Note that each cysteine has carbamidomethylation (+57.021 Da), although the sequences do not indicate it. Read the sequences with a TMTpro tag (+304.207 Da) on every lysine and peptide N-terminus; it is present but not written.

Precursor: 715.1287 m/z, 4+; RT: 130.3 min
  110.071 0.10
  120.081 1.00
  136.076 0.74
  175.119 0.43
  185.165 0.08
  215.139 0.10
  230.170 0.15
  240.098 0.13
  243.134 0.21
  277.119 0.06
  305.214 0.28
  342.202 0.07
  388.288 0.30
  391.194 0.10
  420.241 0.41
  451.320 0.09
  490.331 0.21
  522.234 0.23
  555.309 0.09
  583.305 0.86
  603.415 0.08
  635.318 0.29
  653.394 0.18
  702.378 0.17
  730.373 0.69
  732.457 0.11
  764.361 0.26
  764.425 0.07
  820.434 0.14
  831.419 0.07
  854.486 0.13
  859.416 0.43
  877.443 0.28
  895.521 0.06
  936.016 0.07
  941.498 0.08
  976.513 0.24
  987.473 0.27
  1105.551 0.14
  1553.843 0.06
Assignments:
| m/z | ion |
|---|---|
| 120.08 | Imm-F |
| 583.31 | b2 |
| 136.08 | Imm-Y |
| 730.37 | b3 |
| 175.12 | y1 |
| 859.42 | b4 |
| 420.24 | b1 |
| 635.32 | y5 |
| 877.44 | y7 |
| 305.21 | tag ion |
| 987.47 | b5 |
| 764.36 | y6 |
| 976.51 | y8 |
| 522.23 | y4 |
| 243.13 | int. IE |
| 490.33 | int. GK |
| 653.39 | int. YGK |
| 702.38 | a3 |
| 820.43 | b8++ |
| 1105.55 | y9 |
| 854.49 | y12++ |
| 732.46 | int. GKIE |
| 391.19 | y3 |
| 215.14 | int. IE-CO |
| 555.31 | a2 |
| 603.42 | int. GKI |
| 941.50 | b10++ |
| 831.42 | a4 |
| 342.20 | int. IEV |
| 936.02 | y13++ |
| 277.12 | int. FE |
Suggested sequence: DYFEQYGKIEVIEIMTDR, 0.99
Modifications: only the fixed ones | Formula: C117[13C]14H203N25[15N]4O39S | Precursor mass error: -0.3 ppm | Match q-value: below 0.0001 | Measured neutral mass: 2856.486 Da | Stretches of unproven order: G7-K8, T16-D17

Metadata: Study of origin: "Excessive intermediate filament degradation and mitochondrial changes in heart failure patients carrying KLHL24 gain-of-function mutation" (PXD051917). Sample: Homo sapiens. Proteins were subjected to digestion with trypsin. MS2 spectra: HCD, acquired on Orbitrap Exploris 480.